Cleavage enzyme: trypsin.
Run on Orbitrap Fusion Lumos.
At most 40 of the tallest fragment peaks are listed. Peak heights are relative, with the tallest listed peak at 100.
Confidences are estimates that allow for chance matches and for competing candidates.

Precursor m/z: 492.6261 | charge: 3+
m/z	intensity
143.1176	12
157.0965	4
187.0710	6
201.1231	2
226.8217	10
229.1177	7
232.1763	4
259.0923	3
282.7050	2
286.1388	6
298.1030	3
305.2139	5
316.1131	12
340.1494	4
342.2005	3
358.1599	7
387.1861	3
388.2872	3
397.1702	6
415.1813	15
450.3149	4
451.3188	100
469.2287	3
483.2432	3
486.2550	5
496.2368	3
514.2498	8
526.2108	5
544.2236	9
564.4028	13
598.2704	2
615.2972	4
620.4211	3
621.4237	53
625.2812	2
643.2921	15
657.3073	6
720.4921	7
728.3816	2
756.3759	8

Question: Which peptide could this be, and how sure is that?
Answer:
  VGEEVEIVGIK(+304.21) 99%

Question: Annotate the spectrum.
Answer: 451.3188 [y_1] | 621.4237 [y_3] | 415.1813 [b_4] | 643.2921 [b_6] | 564.4028 [y_2] | 316.1131 [int GEE] | 756.3759 [b_7] | 514.2498 [b_5] | 720.4921 [y_4] | 358.1599 [int EEV] | 229.1177 [int EV] | 397.1702 [b_4-H2O] | 187.0710 [int GE] | 286.1388 [b_3] | 305.2139 [cleaved tag] | 486.2550 [a_5] | 615.2972 [a_6] | 340.1494 [int EEV-H2O] | 157.0965 [b_2] | 496.2368 [b_5-H2O] | 342.2005 [int VEI] | 387.1861 [a_4] | 259.0923 [int EE] | 298.1030 [int GEE-H2O] | 201.1231 [int EV-CO] | 282.7050 [y_2++] | 728.3816 [a_7] | 625.2812 [b_6-H2O]